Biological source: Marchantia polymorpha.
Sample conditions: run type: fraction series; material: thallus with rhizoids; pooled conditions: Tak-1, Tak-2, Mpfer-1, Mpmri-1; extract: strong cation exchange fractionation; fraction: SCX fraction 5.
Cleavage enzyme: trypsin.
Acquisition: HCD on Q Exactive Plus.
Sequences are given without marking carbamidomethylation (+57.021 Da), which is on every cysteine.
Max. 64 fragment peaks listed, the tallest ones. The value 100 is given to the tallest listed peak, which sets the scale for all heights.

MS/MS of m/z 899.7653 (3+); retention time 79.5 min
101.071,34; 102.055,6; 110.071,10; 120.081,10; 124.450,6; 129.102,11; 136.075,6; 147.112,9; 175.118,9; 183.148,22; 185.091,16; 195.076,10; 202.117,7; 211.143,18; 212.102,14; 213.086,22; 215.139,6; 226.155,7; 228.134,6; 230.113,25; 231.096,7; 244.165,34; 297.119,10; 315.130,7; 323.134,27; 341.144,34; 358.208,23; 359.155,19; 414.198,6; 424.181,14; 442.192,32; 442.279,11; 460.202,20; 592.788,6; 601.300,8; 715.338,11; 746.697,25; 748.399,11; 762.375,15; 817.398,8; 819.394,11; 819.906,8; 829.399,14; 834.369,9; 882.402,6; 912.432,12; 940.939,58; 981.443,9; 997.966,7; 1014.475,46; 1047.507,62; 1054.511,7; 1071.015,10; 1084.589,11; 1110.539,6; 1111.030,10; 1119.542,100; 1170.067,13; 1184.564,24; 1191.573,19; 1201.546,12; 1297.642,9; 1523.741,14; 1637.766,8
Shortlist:
1. ETQTPLFGGENPELHPSDFSGVNPK	0.99
Chemical formula: C119H177N31O41
Matched intensity: 75%
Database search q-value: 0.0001
Residues whose order the peaks leave open: E1-T2, G9-E10, P12-E13, P16-D18, F19-V22
Ion assignments:
101.071,34 <imm. Q>; 102.055,6 <a1>; 110.071,10 <imm. H>; 120.081,10 <imm. F>; 124.450,6 <?>; 129.102,11 <y1-H2O>; 136.075,6 <?>; 147.112,9 <y1>; 175.118,9 <?>; 183.148,22 <internal PL-CO>; 185.091,16 <internal PS>; 195.076,10 <?>; 202.117,7 <internal TQ-CO>; 211.143,18 <internal PL>; 212.102,14 <internal NP>; 213.086,22 <b2-H2O>; 215.139,6 <?>; 226.155,7 <y2-H2O>; 228.134,6 <?>; 230.113,25 <internal TQ>; 231.096,7 <b2>; 244.165,34 <y2>; 297.119,10 <?>; 315.130,7 <?>; 323.134,27 <?>; 341.144,34 <b3-H2O>; 358.208,23 <y3>; 359.155,19 <b3>; 414.198,6 <?>; 424.181,14 <?>; 442.192,32 <b4-H2O>; 442.279,11 <?>; 460.202,20 <b4>; 592.788,6 <y11++>; 601.300,8 <internal PLFGGE>; 715.338,11 <?>; 746.697,25 <?>; 748.399,11 <y7>; 762.375,15 <y14++>; 817.398,8 <b7>; 819.394,11 <y15++>; 819.906,8 <?>; 829.399,14 <?>; 834.369,9 <?>; 882.402,6 <?>; 912.432,12 <y17++>; 940.939,58 <y18++>; 981.443,9 <?>; 997.966,7 <?>; 1014.475,46 <y19++>; 1047.507,62 <y10>; 1054.511,7 <?>; 1071.015,10 <y20++>; 1084.589,11 <?>; 1110.539,6 <y21-H2O++>; 1111.030,10 <y21-NH3++>; 1119.542,100 <y21++>; 1170.067,13 <y22++>; 1184.564,24 <y11>; 1191.573,19 <?>; 1201.546,12 <?>; 1297.642,9 <y12>; 1523.741,14 <y14>; 1637.766,8 <?>